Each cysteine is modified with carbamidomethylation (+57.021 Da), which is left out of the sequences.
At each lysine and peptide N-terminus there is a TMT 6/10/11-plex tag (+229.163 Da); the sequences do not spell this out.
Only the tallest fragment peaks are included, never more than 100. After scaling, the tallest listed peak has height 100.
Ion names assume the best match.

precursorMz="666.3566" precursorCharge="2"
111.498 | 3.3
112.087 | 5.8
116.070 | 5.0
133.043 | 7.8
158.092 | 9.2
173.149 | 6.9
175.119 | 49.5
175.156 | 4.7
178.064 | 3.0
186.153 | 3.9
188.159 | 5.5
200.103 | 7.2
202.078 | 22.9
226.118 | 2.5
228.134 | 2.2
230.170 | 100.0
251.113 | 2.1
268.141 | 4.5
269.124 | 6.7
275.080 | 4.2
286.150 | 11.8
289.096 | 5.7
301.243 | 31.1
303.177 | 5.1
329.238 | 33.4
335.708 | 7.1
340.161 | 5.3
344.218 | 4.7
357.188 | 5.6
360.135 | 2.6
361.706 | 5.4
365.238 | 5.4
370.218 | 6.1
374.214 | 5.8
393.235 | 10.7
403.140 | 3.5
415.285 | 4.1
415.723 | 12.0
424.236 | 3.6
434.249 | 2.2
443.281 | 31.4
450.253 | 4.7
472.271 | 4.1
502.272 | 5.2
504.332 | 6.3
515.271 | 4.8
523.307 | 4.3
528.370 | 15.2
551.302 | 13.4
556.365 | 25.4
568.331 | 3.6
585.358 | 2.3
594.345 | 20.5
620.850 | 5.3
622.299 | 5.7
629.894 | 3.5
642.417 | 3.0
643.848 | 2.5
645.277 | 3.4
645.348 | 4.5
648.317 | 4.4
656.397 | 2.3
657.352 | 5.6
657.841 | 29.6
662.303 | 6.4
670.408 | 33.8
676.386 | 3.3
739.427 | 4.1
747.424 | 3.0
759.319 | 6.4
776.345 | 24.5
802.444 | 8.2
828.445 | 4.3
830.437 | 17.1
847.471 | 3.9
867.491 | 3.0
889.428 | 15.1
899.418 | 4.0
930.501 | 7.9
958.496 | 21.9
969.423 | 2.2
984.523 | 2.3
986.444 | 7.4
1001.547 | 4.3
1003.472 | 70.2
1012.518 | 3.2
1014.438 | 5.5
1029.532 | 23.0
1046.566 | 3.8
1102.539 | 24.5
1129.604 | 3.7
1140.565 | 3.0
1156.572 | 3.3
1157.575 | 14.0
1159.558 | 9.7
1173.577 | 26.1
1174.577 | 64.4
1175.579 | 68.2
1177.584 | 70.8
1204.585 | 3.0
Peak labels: 112.09 imm. R-NH3, 133.04 imm. C(cam), 158.09 y1-NH3, 175.12 y1, 200.10 int(QA), 228.13 int(NI), 230.17 whole tag, 275.08 int(NC), 286.15 y2-NH3, 289.10 int(CQ), 301.24 a1, 303.18 y2, 329.24 b1, 357.19 y3-NH3, 360.14 int(CQA), 374.21 y3, 403.14 int(NCQ), 415.29 a2, 443.28 b2, 502.27 y4, 528.37 a3, 556.37 b3, 642.42 a4, 645.28 y5-NH3, 657.35 parent-H2O²⁺, 657.84 parent-NH3²⁺, 662.30 y5, 670.41 b4, 759.32 y6-NH3, 776.35 y6, 802.44 a5, 830.44 b5, 889.43 y7, 930.50 a6, 958.50 b6, 986.44 y8-NH3, 1003.47 y8, 1029.53 b7, 1140.57 b8-NH3
Sequences that fit:
#1 VNINCQAQR - 0.99
PTMs: only the fixed ones | Theoretical neutral mass: 1330.6979 Da | Mass error: +0.6 ppm | Intensity explained: 54% | Bonds covered: 8 of 8 | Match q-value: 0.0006 | Residues whose order the peaks leave open: none

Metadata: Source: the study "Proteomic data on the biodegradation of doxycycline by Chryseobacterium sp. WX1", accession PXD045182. This one is from Chryseobacterium sp. P567. Sample details: strain: WX1; material: cells; time: 24 h; medium: doxycycline degradation medium. Protease used: trypsin. MS2 spectra: HCD, acquired on Orbitrap Exploris 480.